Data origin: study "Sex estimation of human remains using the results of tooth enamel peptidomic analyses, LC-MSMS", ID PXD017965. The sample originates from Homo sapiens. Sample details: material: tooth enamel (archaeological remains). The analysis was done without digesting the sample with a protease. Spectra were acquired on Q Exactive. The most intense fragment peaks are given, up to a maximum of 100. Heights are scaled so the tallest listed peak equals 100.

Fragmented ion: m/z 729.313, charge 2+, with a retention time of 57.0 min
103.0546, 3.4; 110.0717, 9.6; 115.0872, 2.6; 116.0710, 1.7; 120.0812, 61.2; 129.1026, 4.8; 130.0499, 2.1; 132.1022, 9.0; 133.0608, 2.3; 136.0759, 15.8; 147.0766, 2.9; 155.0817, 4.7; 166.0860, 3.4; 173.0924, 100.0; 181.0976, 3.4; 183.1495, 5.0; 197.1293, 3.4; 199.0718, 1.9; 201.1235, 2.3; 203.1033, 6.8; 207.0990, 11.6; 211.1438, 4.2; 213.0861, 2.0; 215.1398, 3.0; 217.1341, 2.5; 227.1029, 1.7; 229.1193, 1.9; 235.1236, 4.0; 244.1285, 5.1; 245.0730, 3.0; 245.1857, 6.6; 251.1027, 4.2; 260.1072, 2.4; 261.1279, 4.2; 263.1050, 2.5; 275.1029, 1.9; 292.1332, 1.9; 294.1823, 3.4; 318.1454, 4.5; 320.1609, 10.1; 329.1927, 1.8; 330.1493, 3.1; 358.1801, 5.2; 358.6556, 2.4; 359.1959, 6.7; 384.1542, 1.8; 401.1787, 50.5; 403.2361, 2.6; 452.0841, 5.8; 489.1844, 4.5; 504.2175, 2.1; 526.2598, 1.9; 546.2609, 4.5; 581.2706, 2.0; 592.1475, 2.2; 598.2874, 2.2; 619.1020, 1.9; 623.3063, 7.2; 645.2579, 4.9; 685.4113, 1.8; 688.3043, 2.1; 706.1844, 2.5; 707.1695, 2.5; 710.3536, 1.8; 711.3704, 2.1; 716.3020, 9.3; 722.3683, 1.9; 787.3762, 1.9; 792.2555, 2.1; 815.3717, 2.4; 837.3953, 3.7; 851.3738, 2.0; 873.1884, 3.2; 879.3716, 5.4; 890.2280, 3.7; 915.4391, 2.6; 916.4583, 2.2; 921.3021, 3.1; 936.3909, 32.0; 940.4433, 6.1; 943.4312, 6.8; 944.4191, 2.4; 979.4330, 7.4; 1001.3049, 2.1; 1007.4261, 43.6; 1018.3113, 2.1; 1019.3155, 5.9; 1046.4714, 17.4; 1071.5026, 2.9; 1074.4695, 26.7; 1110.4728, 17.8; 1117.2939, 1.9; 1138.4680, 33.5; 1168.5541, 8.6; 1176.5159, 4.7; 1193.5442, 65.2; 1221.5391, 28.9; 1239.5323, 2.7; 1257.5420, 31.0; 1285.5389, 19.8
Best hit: REDPM[Oxidation]AYGAMFPG (very strong, 99%)
PTMs: oxidation on M5 | Calculated mass: 1456.6115 Da | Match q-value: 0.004 | Source protein: Ameloblastin (AMBN, Q9NP70) | Organism: Homo sapiens | Neutral mass: 1456.611 Da | Order not fixed by the main ion series: R1-D3, P4-A6, P12-G13
Ion assignments: 173.09 = y(2); 120.08 = Imm-F; 401.18 = b(3); 1007.43 = b(9); 1138.47 = b(10); 936.39 = b(8); 1257.54 = a(11); 1221.54 = b(11)-CH4SO; 1074.47 = b(10)-CH4SO; 1285.54 = b(11); 1110.47 = a(10); 136.08 = Imm-Y; 320.16 = y(3); 716.30 = b(6); 979.43 = a(9); 943.43 = b(9)-CH4SO; 879.37 = b(7); 155.08 = y(2)-H2O; 358.66 = b(6)^2; 260.11 = internal GAM; 815.37 = b(7)-CH4SO; 504.22 = b(9)^2; 213.09 = internal DP; 581.27 = b(5)-CH4SO; 851.37 = a(7); 384.15 = b(3)-NH3